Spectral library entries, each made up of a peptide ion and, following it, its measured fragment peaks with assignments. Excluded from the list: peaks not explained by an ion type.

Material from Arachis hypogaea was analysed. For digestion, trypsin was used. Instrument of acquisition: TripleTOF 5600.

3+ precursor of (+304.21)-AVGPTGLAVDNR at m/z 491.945
845.4645[21](y8) 787.4409[18](b6) 744.4024[24](y7) 727.3715[7](y7-NH3) 574.2870[41](y5) 556.2985[6](y5-H2O) 532.3337[54](b3) 503.2727[13](y4)
475.3234[23](b2) 447.3253[12](a2) 404.1849[14](y3) 387.1623[8](y3-NH3) 376.2497[100](b1) 348.2448[20](a1) 341.2112[18](internal GLAV) 305.2070[38](tag ion)
289.1606[75](y2) 175.1184[45](y1)
Match confidence: 99%